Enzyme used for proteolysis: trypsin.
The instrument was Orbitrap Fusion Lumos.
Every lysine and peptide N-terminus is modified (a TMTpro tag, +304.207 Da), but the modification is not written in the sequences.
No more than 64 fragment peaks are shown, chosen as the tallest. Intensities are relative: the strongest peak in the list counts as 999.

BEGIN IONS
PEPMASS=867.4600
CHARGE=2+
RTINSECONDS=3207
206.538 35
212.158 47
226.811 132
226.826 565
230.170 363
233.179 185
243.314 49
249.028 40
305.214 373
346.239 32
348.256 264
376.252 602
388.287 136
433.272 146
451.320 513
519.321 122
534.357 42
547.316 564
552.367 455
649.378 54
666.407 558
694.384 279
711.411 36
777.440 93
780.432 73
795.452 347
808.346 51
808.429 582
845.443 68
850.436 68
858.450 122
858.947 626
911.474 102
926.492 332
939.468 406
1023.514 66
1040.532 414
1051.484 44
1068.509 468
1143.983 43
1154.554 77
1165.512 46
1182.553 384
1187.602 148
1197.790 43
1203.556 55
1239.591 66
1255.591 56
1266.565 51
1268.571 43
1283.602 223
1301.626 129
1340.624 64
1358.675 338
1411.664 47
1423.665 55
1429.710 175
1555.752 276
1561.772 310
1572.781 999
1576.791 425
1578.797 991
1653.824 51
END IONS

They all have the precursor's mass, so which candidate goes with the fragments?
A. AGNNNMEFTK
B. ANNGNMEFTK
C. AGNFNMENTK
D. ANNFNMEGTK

C, which is AGNFNMENTK. For the b and y ions, the match counts are 10 for A, 6 for B, 17 for C and 6 for D.

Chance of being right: 99%
Labelled peaks:
305.21 whole tag
348.26 a1
376.25 b1
433.27 b2
451.32 y1
519.32 a3
534.36 y2-H2O
547.32 b3
552.37 y2
649.38 y3-NH3
666.41 y3
694.38 b4
777.44 y4-H2O
780.43 a5
795.45 y4
808.43 b5
858.45 precursor-H2O++
858.95 precursor-NH3++
911.47 a6
926.49 y5
939.47 b6
1023.51 y6-NH3
1040.53 y6
1051.48 b7-NH3
1068.51 b7
1154.55 a8
1182.55 b8
1187.60 y7
1266.57 b9-NH3
1283.60 b9
1358.68 y9